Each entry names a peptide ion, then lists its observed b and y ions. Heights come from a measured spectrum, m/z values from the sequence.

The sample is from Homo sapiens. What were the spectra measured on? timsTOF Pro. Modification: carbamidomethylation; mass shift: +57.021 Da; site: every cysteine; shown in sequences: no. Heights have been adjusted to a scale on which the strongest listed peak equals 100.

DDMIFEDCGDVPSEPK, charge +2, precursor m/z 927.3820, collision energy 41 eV
(231.061 7) b2
(244.166 22) y2
(362.102 47) b3
(373.208 8) y3
(460.240 11) y4
(475.186 26) b4
(557.293 100) y5
(622.254 8) b5
(656.361 21) y6
(751.297 18) b6
(771.388 7) y7
(828.410 16) y8
(866.324 11) b7
(988.440 21) y9
(1026.354 8) b8
(1083.376 6) b9
(1103.467 23) y10
(1198.403 6) b10
(1232.510 18) y11
(1297.471 14) b11
(1379.578 16) y12
(1492.662 3) y13
(1610.599 10) b14

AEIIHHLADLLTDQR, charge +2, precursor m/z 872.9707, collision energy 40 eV
(303.178 92) y2
(314.171 93) b3
(564.314 62) b5
(632.336 100) y5
(701.373 81) b6
(745.420 45) y6
(814.457 62) b7
(860.447 45) y7
(885.494 60) b8
(931.484 24) y8
(1000.521 47) b9
(1044.568 66) y9
(1181.627 54) y10
(1318.686 36) y11

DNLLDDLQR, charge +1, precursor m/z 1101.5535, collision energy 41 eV
(343.161 44) b3
(416.262 65) y3
(531.289 100) y4
(799.383 42) b7
(872.484 70) y7

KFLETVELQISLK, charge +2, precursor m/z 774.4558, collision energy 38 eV
(347.229 98) y3
(460.313 6) y4
(518.297 59) b4
(588.372 49) y5
(619.345 100) b5
(701.456 66) y6
(718.413 54) b6
(830.498 19) y7
(847.456 36) b7
(1030.614 78) y9
(1159.657 45) y10
(1201.683 39) b10
(1288.715 33) b11
(1419.809 38) y12

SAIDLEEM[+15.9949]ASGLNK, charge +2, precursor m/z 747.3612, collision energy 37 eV
(387.187 53) b4
(431.261 100) y4
(518.293 80) y5
(589.330 66) y6
(736.366 49) y7
(865.408 38) y8
(994.451 47) y9
(1107.535 66) y10
(1222.562 22) y11

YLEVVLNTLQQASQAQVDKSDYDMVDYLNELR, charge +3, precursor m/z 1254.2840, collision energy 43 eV
(604.334 77) b5
(717.418 54) b6
(922.463 100) y7
(938.425 31) y15²⁺
(1021.531 72) y8
(1305.140 70) b23²⁺
(1579.259 50) y27²⁺

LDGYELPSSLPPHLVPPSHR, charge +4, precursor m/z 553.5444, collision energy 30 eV
(286.140 73) b3
(471.767 94) y8²⁺
(496.263 35) y4
(520.293 51) y9²⁺
(568.820 100) y10²⁺
(578.246 32) b5
(593.315 59) y5
(668.878 60) y12²⁺
(691.330 27) b6
(692.384 90) y6
(712.394 56) y13²⁺
(760.920 57) y14²⁺
(805.468 21) y7
(942.527 30) y8
(1039.580 77) y9
(1136.632 33) y10
(1336.748 11) y12
(1423.781 31) y13

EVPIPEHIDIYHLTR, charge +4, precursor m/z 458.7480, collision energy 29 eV
(389.251 87) y3
(526.310 58) y4
(584.317 78) y9²⁺
(653.838 74) b11²⁺
(689.373 88) y5
(802.433 21) y13²⁺
(802.457 61) y6
(917.484 60) y7
(1030.520 66) b9
(1030.568 30) y8
(1167.627 100) y9

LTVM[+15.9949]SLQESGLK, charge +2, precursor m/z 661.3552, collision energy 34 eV
(314.207 30) b3
(404.250 38) y4
(533.293 42) y5
(548.275 23) b5
(661.352 79) y6
(661.359 46) b6
(774.436 100) y7
(861.468 51) y8
(918.460 8) b8
(1008.503 42) y9
(1107.571 32) y10
(1208.619 40) y11

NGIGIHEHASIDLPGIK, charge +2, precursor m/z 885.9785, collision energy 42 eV
(342.177 59) b4
(414.271 67) y4
(527.355 68) y5
(592.320 29) b6
(721.363 34) b7
(842.498 58) y8
(858.422 41) b8
(913.535 61) y9
(929.459 33) b9
(1050.594 20) y10
(1244.602 68) b12
(1316.696 100) y12
(1357.686 66) b13

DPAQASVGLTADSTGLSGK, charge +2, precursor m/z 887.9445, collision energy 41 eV
(284.124 63) b3
(412.183 75) b4
(483.220 71) b5
(562.320 73) y6
(570.252 67) b6
(764.378 8) y8
(835.416 59) y9
(839.426 18) b9
(936.463 50) y10
(1106.569 33) y12
(1126.537 100) b12
(1205.637 64) y13
(1292.669 64) y14
(1363.706 31) y15